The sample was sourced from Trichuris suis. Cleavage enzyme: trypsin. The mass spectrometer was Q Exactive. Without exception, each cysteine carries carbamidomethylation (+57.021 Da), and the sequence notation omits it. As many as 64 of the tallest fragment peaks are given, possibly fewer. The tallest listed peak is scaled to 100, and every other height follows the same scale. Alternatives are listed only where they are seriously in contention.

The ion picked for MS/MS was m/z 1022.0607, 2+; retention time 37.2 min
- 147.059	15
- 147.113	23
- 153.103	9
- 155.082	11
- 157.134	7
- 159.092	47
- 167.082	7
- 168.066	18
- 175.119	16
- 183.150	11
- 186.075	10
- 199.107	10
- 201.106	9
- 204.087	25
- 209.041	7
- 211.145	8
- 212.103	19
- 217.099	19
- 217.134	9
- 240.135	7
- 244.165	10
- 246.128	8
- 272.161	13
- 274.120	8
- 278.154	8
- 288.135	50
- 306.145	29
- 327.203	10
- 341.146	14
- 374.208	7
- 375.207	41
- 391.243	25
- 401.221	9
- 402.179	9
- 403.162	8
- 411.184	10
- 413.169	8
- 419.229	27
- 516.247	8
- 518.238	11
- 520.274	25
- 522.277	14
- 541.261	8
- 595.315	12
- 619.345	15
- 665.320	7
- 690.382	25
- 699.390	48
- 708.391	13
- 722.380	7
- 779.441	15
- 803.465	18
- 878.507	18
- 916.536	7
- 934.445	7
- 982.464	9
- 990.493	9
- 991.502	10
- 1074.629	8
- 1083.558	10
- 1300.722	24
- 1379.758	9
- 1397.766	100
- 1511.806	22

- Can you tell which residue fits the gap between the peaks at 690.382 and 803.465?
  With a residue mass of 113.084, leucine or isoleucine (L/I) matches the gap of 113.083.

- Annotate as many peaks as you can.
  y1 at 147.113, y5 at 520.274, y6 at 619.345, y7 at 690.382, y8 at 803.465, y9 at 916.536, y11 at 1074.629, y13 at 1300.722, y14 at 1397.766, y14^2 at 699.390, y15 at 1511.806, b3 at 306.145, b4 at 419.229, y14-H2O at 1379.758, b2-H2O at 217.099, b3-H2O at 288.135, b4-H2O at 401.221, a3 at 278.154, int. NP at 212.103, int. SAI at 272.161, int. PPQ(deam)SAI at 595.315

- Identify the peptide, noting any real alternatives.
  FSAIINPPQ(deam)SAILAVGTSQK (0.95)

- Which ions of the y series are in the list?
  y1, y5, y6, y7, y8, y9, y11, y13, y14 and y15.

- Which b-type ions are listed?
  b3 and b4.

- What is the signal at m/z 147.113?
  At m/z 147.113: y1, corresponding to the last residue (K), charge 1+.

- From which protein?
  Acetyltransferase component of pyruvate dehydrogenase complex (M513_10321, A0A085LV41), residues 436 to 455; the same sequence is also encoded elsewhere (other genes: 1).